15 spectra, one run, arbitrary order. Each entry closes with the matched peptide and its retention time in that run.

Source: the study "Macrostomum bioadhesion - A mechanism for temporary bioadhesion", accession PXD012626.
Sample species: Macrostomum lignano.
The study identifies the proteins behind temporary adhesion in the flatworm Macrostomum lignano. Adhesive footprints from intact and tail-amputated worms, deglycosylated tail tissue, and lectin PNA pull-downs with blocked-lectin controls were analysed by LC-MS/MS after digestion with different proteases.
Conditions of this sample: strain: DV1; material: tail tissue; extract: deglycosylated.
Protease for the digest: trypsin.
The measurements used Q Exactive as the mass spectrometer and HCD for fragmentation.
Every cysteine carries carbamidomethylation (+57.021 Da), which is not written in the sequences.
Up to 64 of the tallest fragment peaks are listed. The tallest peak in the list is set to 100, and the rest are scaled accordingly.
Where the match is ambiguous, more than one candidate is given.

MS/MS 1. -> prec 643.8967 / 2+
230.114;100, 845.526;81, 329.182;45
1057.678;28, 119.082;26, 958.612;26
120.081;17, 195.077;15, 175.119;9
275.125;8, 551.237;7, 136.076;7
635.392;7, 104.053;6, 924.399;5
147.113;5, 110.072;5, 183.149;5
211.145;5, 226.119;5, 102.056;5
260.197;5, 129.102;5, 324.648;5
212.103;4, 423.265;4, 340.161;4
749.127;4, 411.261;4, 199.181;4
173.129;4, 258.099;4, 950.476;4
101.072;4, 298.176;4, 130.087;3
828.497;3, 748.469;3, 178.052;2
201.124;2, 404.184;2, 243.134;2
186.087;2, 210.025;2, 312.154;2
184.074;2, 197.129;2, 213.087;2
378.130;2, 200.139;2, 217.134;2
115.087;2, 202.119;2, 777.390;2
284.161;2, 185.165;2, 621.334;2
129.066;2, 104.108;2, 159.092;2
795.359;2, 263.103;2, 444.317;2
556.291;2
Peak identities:
y1 175.119
y5 635.392
y6 748.469
y7 845.526
y7++ 423.265
y8 958.612
y9 1057.678
b2 230.114
b3 329.182
y7-NH3 828.497
b2-H2O 212.103
b2-NH3 213.087
b3-NH3 312.154
a2 202.119
internal-IS-CO 173.129
internal-LP-CO 183.149
internal-IS 201.124
internal-LP 211.145
internal-PIS 298.176
internal-LPIS 411.261
imm Q 101.072
imm F 120.081
Best hit: TQVLPISLIFR 99%
RT (min): 62.5

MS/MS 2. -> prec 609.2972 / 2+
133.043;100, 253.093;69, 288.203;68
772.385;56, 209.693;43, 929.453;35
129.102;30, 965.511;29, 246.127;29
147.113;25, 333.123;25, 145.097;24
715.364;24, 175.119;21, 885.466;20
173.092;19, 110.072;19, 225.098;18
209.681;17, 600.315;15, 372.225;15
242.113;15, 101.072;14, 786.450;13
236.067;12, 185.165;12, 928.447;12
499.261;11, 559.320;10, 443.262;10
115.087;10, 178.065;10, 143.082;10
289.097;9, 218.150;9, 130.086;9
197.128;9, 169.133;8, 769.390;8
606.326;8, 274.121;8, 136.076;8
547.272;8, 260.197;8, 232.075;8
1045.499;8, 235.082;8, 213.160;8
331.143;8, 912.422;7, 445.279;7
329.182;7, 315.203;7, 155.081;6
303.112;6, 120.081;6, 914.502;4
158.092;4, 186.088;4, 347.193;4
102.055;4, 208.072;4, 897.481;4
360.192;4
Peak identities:
y1 147.113
y2 218.150
y3 347.193
y5 547.272
y7 715.364
y8 772.385
y9 885.466
y10 1045.499
b2 173.092
b3 333.123
y1-H2O 129.102
y1-NH3 130.086
y3-H2O 329.182
b2-H2O 155.081
a2 145.097
internal-CLG 331.143
imm E 102.055
imm C(cam) 133.043
Best hit: TACLGPAAEEAK 99%
RT (min): 24.3

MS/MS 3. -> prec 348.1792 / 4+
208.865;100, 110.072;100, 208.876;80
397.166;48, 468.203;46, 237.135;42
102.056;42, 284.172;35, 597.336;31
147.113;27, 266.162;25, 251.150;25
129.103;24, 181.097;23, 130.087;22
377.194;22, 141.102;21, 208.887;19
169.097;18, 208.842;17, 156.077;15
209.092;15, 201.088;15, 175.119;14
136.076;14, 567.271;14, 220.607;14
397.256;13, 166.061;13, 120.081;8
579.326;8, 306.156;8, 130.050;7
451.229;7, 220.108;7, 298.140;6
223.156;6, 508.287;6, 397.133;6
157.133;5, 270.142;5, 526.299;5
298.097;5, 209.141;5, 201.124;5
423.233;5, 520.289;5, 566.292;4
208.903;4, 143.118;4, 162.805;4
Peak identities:
y1 147.113
y2 284.172
y3 397.256
y4 526.299
y5 597.336
b2 237.135
b3 397.166
b4 468.203
b5 567.271
y1-H2O 129.103
y1-NH3 130.087
y2-H2O 266.162
y4-H2O 508.287
y5-H2O 579.326
a2 209.141
internal-EPA 298.140
internal-AELH 451.229
imm E 102.056
imm H 110.072
Best hit: VHCAVEPAELHK 99%
RT (min): 21.5

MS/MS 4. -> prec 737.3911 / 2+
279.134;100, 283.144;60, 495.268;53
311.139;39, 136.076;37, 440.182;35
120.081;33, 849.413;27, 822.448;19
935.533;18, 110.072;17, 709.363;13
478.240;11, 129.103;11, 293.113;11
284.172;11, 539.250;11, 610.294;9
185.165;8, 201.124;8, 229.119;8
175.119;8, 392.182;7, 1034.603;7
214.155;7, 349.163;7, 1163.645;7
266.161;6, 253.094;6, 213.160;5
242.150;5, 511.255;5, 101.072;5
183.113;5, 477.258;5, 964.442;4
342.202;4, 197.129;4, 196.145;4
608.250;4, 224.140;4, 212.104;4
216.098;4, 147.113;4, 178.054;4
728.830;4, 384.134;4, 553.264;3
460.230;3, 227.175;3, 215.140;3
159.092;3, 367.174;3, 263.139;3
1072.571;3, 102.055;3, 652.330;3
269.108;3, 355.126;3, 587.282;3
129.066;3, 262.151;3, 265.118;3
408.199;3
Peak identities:
y1 147.113
y2 284.172
y4 495.268
y5 610.294
y6 709.363
y7 822.448
y8 935.533
y9 1034.603
y10 1163.645
b2 311.139
b3 440.182
b4 539.250
b5 652.330
y1-H2O 129.103
y2-H2O 266.161
y4-H2O 477.258
y4-NH3 478.240
a2 283.144
a4 511.255
internal-VI-CO 185.165
internal-EV-CO 201.124
internal-PN 212.104
internal-VI 213.160
internal-IL 227.175
internal-EV 229.119
internal-YE-CO 265.118
internal-YE 293.113
internal-EVI 342.202
internal-PNH 349.163
internal-YEV 392.182
imm E 102.055
imm H 110.072
imm F 120.081
imm Y 136.076
Best hit: FYEVILVDPNHK 99%
RT (min): 42.7

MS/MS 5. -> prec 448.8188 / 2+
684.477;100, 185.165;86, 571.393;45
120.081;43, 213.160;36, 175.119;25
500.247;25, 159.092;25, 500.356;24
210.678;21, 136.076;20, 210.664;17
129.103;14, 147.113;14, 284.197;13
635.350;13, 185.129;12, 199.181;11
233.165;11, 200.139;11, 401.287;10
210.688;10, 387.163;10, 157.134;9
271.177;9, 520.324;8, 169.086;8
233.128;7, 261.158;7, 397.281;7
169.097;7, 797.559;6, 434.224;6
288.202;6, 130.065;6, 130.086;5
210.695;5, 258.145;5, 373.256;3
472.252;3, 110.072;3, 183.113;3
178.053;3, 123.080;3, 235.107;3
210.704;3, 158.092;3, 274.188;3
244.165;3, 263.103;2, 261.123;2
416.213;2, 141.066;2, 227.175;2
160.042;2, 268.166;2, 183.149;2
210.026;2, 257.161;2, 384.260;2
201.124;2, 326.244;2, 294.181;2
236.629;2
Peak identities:
y1 175.119
y2 288.202
y3 401.287
y4 500.356
y5 571.393
y6 684.477
y7 797.559
b2 213.160
b3 326.244
b4 397.281
y1-NH3 158.092
y2-NH3 271.177
y3-NH3 384.260
a2 185.165
internal-LA-CO 157.134
internal-LA 185.129
internal-IL-CO 199.181
internal-IL 227.175
internal-LAV 284.197
Best hit: VILAVIIR 99%
RT (min): 47.6

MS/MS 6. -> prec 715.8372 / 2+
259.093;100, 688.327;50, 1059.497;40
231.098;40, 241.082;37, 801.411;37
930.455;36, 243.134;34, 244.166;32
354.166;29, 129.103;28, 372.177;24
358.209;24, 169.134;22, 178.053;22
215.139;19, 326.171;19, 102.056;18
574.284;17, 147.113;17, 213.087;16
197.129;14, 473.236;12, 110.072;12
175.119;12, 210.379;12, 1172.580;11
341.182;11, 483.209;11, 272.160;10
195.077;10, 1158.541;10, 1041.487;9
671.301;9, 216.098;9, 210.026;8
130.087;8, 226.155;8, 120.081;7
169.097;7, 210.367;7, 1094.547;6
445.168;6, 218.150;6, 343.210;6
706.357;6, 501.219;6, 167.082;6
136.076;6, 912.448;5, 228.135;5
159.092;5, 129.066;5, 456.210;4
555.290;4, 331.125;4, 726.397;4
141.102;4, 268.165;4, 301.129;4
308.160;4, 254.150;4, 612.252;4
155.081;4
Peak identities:
y1 147.113
y2 244.166
y3 358.209
y4 473.236
y5 574.284
y6 688.327
y7 801.411
y8 930.455
y9 1059.497
y10 1172.580
b2 259.093
b3 372.177
b4 501.219
y1-H2O 129.103
y1-NH3 130.087
y2-H2O 226.155
y3-NH3 341.182
y4-NH3 456.210
y6-NH3 671.301
y8-H2O 912.448
y9-H2O 1041.487
b2-H2O 241.082
b3-H2O 354.166
b4-H2O 483.209
b5-H2O 612.252
a1 102.056
a2 231.098
internal-EI-CO 215.139
internal-NT 216.098
internal-IN 228.135
internal-EI 243.134
internal-NTD 331.125
internal-NTDN 445.168
Best hit: EEIEEINTDNPK 99%
RT (min): 27.7

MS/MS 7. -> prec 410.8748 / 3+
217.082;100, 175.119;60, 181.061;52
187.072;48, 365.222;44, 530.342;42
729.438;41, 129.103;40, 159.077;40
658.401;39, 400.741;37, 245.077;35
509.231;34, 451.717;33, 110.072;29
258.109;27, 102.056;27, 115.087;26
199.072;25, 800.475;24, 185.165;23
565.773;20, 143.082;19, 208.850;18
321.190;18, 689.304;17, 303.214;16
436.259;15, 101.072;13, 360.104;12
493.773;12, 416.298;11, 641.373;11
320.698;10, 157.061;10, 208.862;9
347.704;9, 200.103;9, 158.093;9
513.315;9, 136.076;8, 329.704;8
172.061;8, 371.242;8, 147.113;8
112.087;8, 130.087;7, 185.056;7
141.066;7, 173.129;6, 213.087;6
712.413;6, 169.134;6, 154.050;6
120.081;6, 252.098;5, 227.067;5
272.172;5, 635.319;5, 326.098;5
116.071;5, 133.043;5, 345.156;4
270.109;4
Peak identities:
y1 175.119
y2 303.214
y3 416.298
y4 530.342
y5 658.401
y5++ 329.704
y6 729.438
y6++ 365.222
y7 800.475
y7++ 400.741
y8++ 436.259
y9++ 493.773
b2 245.077
b3 360.104
y1-NH3 158.093
y4-NH3 513.315
y5-NH3 641.373
y5-NH3++ 321.190
y6-NH3 712.413
b2-H2O 227.067
a2 217.082
internal-AA-CO 115.087
internal-AA 143.082
internal-DA-CO 159.077
internal-DA 187.072
internal-AQ 200.103
internal-DAA 258.109
imm Q 101.072
imm E 102.056
imm R-NH3 112.087
Best hit: DEDAAAQNIKR 99%
RT (min): 18.3

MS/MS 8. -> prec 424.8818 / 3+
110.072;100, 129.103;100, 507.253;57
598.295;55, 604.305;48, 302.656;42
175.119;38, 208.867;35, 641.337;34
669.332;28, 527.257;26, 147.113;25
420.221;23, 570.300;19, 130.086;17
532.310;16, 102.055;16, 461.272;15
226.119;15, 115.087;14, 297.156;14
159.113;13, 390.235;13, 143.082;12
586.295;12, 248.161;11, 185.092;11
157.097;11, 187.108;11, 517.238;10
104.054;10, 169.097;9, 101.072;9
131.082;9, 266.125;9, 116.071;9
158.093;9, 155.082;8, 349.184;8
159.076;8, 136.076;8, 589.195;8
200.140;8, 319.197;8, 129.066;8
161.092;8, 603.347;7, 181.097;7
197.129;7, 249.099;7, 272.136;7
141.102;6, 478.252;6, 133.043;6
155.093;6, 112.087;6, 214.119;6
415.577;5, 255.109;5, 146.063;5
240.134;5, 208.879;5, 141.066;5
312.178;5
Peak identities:
y1 175.119
y3 349.184
y4 420.221
y5 507.253
y6 604.305
y6++ 302.656
b2 272.136
b5 527.257
b6 598.295
b7 669.332
y1-NH3 158.093
y6-H2O 586.295
y12-H2O++ 570.300
b2-NH3 255.109
a7 641.337
internal-AAA 214.119
internal-AAP 240.134
imm R-NH3 112.087
Best hit: DRPSAAAPSASSR 99%
RT (min): 16.2

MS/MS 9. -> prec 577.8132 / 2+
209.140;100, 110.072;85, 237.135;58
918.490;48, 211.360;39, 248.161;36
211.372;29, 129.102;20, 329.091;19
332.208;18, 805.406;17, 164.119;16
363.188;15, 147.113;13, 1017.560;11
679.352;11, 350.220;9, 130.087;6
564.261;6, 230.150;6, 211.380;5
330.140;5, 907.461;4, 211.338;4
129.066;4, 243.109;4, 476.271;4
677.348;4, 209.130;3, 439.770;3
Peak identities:
y1 147.113
y2 248.161
y3 363.188
y4 476.271
y7 805.406
y8 918.490
y9 1017.560
b2 237.135
b3 350.220
b6 679.352
b8 907.461
y1-H2O 129.102
y1-NH3 130.087
y2-H2O 230.150
b3-H2O 332.208
a2 209.140
internal-NQ 243.109
internal-SNQ 330.140
imm H 110.072
Best hit: HVISNQLDTK 99%
RT (min): 20.9

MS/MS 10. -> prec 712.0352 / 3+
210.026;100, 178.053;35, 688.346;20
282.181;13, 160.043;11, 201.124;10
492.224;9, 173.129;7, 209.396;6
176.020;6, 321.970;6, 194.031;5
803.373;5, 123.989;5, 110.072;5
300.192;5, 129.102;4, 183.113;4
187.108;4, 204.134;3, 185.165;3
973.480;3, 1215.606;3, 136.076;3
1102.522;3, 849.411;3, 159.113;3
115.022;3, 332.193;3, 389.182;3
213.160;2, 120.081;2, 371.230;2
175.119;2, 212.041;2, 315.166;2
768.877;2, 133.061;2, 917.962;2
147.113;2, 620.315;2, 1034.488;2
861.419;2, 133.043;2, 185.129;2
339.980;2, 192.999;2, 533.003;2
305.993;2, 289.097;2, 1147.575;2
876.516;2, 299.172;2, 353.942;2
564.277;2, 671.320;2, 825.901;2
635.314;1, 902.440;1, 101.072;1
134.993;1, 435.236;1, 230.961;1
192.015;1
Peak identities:
y1 147.113
y2 204.134
y3 332.193
y4 492.224
y6 688.346
y7 803.373
y8 902.440
y9 973.480
y10 1102.522
y11 1215.606
y14++ 768.877
y15++ 825.901
y16++ 861.419
y17++ 917.962
b2 201.124
b3 300.192
y1-H2O 129.102
y2-NH3 187.108
y3-NH3 315.166
y6-NH3 671.320
b2-H2O 183.113
b3-H2O 282.181
a2 173.129
internal-LAN 299.172
internal-SVLA 371.230
internal-PSHL 435.236
internal-PSHLE 564.277
internal-PSHLEA 635.314
imm Q 101.072
imm H 110.072
imm C(cam) 133.043
Best hit: ISVLANPSHLEAVDPVCQGK 99%
RT (min): 40.6

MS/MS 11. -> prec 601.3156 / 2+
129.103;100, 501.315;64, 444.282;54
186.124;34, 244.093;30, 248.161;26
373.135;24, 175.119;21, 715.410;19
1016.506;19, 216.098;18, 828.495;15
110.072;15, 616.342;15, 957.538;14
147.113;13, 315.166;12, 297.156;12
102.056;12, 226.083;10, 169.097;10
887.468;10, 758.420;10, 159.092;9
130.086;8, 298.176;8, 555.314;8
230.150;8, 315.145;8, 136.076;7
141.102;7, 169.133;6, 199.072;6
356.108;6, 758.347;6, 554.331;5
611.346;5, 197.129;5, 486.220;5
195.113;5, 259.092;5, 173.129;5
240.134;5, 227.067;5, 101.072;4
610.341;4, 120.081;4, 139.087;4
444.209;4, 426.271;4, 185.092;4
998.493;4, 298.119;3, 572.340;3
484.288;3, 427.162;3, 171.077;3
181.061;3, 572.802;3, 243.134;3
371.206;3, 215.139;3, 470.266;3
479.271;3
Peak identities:
y1 147.113
y2 248.161
y4 444.282
y5 572.340
y6 758.420
y7 887.468
y8 1016.506
y9++ 572.802
b2 186.124
b3 315.166
b4 444.209
b6 758.347
y1-H2O 129.103
y1-NH3 130.086
y2-H2O 230.150
y4-H2O 426.271
y5-H2O 554.331
y5-NH3 555.314
y8-H2O 998.493
b2-NH3 169.097
b3-H2O 297.156
internal-PVT 298.176
imm Q 101.072
imm E 102.056
imm W 159.092
Best hit: GKEEWQPVTK 99%
RT (min): 23.9

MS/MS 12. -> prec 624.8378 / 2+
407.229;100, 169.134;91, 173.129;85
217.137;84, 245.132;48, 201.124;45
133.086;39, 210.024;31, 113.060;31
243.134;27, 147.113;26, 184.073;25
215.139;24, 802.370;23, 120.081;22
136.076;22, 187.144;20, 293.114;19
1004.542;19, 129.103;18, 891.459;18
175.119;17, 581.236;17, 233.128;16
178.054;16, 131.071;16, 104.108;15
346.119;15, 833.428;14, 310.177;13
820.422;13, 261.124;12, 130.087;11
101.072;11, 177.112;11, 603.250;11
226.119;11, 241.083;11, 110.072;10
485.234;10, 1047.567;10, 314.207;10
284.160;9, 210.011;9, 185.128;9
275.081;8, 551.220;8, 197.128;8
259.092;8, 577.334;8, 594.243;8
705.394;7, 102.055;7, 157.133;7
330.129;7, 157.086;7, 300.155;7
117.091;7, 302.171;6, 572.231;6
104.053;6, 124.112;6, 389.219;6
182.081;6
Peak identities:
y1 147.113
y2 310.177
y3 407.229
y5 577.334
y6 705.394
y7 820.422
y8 891.459
y9 1004.542
b2 245.132
y1-H2O 129.103
y1-NH3 130.087
y3-H2O 389.219
a2 217.137
internal-LAD 300.155
imm Q 101.072
imm M 104.053
imm Y 136.076
Best hit: LMLADQGIPYK 99%
RT (min): 40.6

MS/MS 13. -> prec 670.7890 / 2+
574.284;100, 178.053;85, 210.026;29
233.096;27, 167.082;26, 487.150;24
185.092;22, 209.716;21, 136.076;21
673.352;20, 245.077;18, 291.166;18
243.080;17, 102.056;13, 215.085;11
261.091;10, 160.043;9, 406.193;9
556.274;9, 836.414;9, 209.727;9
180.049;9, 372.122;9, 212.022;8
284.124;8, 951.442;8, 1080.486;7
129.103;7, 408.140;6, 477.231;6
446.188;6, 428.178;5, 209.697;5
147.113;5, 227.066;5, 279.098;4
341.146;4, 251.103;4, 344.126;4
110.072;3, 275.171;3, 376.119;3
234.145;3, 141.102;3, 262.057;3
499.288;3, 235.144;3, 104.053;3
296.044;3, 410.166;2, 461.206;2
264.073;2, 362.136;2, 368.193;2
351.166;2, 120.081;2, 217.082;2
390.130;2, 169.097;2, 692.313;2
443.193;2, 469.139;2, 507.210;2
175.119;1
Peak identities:
y1 147.113
y2 234.145
y3 291.166
y4 406.193
y5 477.231
y6 574.284
y7 673.352
y8 836.414
y9 951.442
y10 1080.486
b2 261.091
b3 390.130
y1-H2O 129.103
y6-H2O 556.274
b2-H2O 243.080
b3-H2O 372.122
b4-H2O 487.150
a1 102.056
a2 233.096
a3 362.136
internal-PA-CO 141.102
internal-PA 169.097
internal-ED-CO 217.082
internal-ED-H2O 227.066
internal-ED 245.077
internal-DY-CO 251.103
internal-DY 279.098
internal-PAD 284.124
internal-PADG 341.146
internal-MED 376.119
internal-EDY 408.140
internal-PADGS 428.178
internal-EDYV 507.210
imm M 104.053
imm Y 136.076
Best hit: EMEDYVPADGSK 99%
RT (min): 29.1

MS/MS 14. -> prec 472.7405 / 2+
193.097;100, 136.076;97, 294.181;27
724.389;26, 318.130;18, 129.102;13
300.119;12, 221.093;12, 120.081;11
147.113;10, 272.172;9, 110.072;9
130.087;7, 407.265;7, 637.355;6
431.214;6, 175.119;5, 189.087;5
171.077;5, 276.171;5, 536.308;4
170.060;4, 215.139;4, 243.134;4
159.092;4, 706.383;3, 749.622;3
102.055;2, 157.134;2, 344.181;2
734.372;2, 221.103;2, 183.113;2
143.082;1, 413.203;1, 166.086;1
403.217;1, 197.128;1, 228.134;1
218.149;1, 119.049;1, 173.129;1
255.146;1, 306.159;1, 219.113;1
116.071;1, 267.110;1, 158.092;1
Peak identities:
y1 147.113
y2 294.181
y3 407.265
y4 536.308
y5 637.355
y6 724.389
b2 221.093
y1-H2O 129.102
y1-NH3 130.087
y2-H2O 276.171
y6-H2O 706.383
a2 193.097
internal-ST-H2O 171.077
internal-ST 189.087
internal-EI-CO 215.139
internal-EI 243.134
internal-STE-H2O 300.119
internal-STE 318.130
internal-TEI 344.181
internal-STEI 431.214
imm E 102.055
imm F 120.081
imm Y 136.076
Best hit: GYSTEIFK 99%
RT (min): 35.1

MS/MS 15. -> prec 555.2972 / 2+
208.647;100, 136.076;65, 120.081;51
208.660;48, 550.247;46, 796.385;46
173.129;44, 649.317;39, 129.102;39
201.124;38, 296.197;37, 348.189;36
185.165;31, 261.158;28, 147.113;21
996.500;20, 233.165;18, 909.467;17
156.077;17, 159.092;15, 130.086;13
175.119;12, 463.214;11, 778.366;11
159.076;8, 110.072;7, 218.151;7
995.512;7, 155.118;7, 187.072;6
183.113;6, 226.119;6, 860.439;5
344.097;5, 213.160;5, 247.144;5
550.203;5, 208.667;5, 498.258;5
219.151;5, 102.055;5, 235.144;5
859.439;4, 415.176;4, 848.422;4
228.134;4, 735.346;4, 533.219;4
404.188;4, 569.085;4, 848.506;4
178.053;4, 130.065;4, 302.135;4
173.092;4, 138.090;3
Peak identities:
y1 147.113
y2 261.158
y3 348.189
y4 463.214
y5 550.247
y6 649.317
y7 796.385
y8 909.467
y9 996.500
b2 201.124
y1-H2O 129.102
y1-NH3 130.086
y5-NH3 533.219
y7-H2O 778.366
b2-H2O 183.113
b3-H2O 296.197
a2 173.129
internal-FV-CO 219.151
internal-FV 247.144
internal-VSD 302.135
imm F 120.081
Best hit: LSLFVSDSNK 99%
RT (min): 40.0